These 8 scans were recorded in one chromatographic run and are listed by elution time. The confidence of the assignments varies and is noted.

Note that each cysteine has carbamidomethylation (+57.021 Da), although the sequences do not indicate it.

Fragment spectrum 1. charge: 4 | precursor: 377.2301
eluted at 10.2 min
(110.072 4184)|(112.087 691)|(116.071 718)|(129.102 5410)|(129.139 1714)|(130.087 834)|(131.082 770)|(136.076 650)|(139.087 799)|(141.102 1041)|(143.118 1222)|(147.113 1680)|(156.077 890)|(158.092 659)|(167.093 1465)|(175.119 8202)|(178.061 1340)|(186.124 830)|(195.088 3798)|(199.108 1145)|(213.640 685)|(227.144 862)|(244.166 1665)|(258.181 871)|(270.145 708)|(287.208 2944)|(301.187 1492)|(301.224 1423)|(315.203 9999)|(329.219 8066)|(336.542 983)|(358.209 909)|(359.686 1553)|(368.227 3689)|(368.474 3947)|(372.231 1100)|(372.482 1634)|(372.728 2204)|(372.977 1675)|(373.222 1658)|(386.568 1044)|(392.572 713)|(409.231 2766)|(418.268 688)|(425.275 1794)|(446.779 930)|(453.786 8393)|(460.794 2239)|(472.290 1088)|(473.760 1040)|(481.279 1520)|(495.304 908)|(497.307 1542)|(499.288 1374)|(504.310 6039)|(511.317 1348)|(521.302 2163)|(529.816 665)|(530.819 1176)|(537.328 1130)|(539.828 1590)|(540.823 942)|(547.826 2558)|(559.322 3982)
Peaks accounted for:
147.113 → y1
301.187 → y3
499.288 → b4
129.102 → y1-18
130.087 → y1-17
186.124 → y2-18
481.279 → b4-18
143.118 → a1
372.728 → p-18(4+)
372.977 → p-17(4+)
Match: K(+42.01)NITPAKVIPTPGK
Probability: 25%
Could also be: (+42.01)-KNITPAKVIPTPGK (prob. 5%); other (prob. 70%)

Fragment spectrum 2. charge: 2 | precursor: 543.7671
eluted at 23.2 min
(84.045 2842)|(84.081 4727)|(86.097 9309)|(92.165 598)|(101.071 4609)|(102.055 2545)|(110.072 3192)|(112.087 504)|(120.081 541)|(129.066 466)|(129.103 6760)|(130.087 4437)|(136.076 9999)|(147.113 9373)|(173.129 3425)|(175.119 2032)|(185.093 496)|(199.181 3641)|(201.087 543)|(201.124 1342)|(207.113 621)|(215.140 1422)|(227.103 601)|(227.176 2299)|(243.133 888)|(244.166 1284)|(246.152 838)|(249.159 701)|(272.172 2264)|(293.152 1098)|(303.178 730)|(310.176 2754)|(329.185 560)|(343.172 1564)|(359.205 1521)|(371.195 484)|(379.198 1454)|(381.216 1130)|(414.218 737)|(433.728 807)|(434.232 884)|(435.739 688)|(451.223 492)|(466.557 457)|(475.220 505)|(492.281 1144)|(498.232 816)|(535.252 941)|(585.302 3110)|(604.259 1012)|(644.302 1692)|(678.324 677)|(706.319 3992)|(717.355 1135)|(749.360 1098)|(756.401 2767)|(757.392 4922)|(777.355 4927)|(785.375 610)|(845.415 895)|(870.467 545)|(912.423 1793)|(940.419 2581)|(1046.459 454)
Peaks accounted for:
147.113 → y1
310.176 → y2
381.216 → y3
343.172 → b3
706.319 → b6
777.355 → b7
940.419 → b8
129.103 → y1-18
130.087 → y1-17
293.152 → y2-17
678.324 → a6
749.360 → a7
912.423 → a8
535.252 → p-17(2+)
84.045 → immonium E-18
84.081 → immonium K-17
102.055 → immonium E
112.087 → immonium R-17
120.081 → immonium F
136.076 → immonium Y
Match: RADFSEAYK
Probability: 95%
Monoisotopic mass: 1085.5142 Da; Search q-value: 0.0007; Peptide ends: one end was not made by the enzyme

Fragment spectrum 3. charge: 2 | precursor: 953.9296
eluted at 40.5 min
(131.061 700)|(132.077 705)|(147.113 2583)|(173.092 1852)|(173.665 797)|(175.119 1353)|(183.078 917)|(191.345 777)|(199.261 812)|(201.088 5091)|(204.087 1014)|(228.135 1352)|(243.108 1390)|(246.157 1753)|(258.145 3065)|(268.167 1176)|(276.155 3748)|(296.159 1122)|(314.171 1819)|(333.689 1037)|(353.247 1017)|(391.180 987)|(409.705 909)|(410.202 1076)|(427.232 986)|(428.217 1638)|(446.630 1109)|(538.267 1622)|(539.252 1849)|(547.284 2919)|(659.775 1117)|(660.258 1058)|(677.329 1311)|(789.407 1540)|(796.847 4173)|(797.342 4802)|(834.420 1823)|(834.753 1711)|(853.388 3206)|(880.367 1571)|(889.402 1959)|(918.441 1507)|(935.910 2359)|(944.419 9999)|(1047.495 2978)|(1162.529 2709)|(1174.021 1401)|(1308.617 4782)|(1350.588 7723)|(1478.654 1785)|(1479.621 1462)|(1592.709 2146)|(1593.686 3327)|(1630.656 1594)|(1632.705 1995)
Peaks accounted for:
147.113 → y1
276.155 → y2
391.180 → y3
547.284 → y4
789.407 → y6
918.441 → y7
1047.495 → y8
1162.529 → y9
1350.588 → y11
1478.654 → y12
1592.709 → y13
796.847 → y13(2+)
853.388 → y14(2+)
201.088 → b2
314.171 → b3
428.217 → b4
880.367 → b15(2+)
258.145 → y2-18
183.078 → b2-18
296.159 → b3-18
410.202 → b4-18
538.267 → b5-18
539.252 → b5-17
173.092 → a2
944.419 → p-18(2+)
228.135 → IN internal
243.108 → NQ internal
427.232 → AINQ internal
797.342 → y13(2+) isotope
Match: EAINQGMDEELERDEK isolated at M+1
Probability: 90%
Monoisotopic mass: 1904.8422 Da

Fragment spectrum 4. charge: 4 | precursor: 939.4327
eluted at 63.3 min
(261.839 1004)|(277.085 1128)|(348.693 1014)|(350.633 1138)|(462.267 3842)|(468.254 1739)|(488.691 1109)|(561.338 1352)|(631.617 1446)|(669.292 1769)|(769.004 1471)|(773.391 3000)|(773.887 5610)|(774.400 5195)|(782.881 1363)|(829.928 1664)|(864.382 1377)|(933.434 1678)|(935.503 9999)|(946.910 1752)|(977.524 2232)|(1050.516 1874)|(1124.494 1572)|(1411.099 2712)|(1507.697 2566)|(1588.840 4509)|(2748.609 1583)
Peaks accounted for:
462.267 → y4
561.338 → y5
935.503 → y8
468.254 → y8(2+)
1050.516 → y9
1507.697 → y14
669.292 → b12(2+)
946.910 → b17(2+)
631.617 → b17(3+)
1124.494 → b20(2+)
769.004 → b21(3+)
Match: HGGYQPSDEHKTDLN(+0.98)PDNLQGGDDLDPNYVLSSR
Probability: 35%
Could also be: HGGYQPSDEHKTDLNPDN(+0.98)LQGGDDLDPNYVLSSR (prob. 5%); HGGYQ(+0.98)PSDEHKTDLNPDNLQGGDDLDPNYVLSSR (prob. 5%); other (prob. 55%)

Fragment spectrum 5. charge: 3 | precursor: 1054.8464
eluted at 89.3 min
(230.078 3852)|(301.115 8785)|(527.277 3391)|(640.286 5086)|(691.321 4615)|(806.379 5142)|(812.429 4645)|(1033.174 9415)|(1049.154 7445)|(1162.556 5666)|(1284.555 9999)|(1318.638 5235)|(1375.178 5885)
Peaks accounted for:
1162.556 → y21(2+)
1318.638 → y24(2+)
1375.178 → y25(2+)
230.078 → b2
301.115 → b3
527.277 → b5
812.429 → b15(2+)
1049.154 → p-17(3+)
Match: DNALLAQLIQ(+0.98)DKLDAYKADDPTM(+15.99)GEGPDK
Probability: 35%
Could also be: DNALLAQ(+0.98)LIQDKLDAYKADDPTM(+15.99)GEGPDK (prob. 10%); other (prob. 55%)

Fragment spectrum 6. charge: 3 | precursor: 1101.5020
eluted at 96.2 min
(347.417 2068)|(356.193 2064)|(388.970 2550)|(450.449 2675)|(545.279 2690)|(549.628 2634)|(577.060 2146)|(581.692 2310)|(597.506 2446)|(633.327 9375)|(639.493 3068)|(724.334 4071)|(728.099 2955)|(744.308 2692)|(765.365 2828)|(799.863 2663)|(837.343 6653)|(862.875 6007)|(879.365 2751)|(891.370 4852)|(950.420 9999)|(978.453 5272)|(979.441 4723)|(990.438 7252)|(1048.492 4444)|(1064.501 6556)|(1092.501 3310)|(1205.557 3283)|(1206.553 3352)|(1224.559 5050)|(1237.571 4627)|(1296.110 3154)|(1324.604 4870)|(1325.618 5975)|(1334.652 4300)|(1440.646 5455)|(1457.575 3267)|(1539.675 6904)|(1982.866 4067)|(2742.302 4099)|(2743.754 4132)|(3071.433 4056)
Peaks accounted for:
633.327 → y5
978.453 → y8
1206.553 → y10
744.308 → b7
891.370 → b8
990.438 → b9
1539.675 → b14
862.875 → b16(2+)
Match: HGFETGDFVSFSEVQGMIQLN(+0.98)GCQPM(+15.99)EIK
Probability: 45%
Could also be: HGFETGDFVSFSEVQGMIQLNGCQPM(+15.99)EIK isolated at M+1 (prob. 20%); HGFETGDFVSFSEVQGMIQ(+0.98)LNGCQPM(+15.99)EIK (prob. 20%); other (prob. 15%)

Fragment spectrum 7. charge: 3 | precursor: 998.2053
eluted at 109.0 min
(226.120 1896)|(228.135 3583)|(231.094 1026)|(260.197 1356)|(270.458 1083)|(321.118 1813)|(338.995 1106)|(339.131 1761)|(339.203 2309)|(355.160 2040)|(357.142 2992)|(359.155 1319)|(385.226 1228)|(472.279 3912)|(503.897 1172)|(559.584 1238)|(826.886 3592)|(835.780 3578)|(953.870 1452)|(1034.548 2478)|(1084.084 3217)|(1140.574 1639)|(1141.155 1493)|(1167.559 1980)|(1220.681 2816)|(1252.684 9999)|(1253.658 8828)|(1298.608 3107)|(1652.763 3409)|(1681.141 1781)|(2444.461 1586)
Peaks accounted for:
260.197 → y2
472.279 → y4
1252.684 → y22(2+)
1220.681 → y22-64(2+)
357.142 → b4-18
339.203 → LPQ internal
Match: EASSLPQLVEM(+15.99)IADHQIETGLLKPDLK isolated at M+1
Probability: 50%
Could also be: EASSLPQLVEM(+15.99)IADHQ(+0.98)IETGLLKPDLK (prob. 5%); other (prob. 45%)

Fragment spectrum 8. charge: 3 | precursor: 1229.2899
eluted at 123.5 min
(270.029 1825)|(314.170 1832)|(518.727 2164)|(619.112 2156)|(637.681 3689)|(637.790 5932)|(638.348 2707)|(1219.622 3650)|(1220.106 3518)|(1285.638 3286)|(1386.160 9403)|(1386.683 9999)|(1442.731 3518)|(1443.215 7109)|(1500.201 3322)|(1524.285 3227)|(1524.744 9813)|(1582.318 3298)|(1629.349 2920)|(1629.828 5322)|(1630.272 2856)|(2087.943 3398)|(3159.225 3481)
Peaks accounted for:
1220.106 → y23(2+)
1285.638 → y24(2+)
1386.683 → y26(2+)
1443.215 → y27(2+)
1524.744 → y28(2+)
1629.828 → y30(2+)
314.170 → b3
638.348 → b6
Match: VVDNPIYLSDMGAALTGAESHELQDVLEETN(+0.98)ILK
Probability: 35%
Could also be: VVDNPIYLSDMGAALTGAESHELQ(+0.98)DVLEETNILK (prob. 15%); other (prob. 50%)

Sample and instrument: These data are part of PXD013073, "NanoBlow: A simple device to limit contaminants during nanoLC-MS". Taxonomy: Mus musculus. Conditions of this sample: material: brain tryptic digest; dose: 100 ng peptide injected. For digestion, trypsin was used. The mass spectrometer used was Q Exactive, with HCD as the fragmentation method.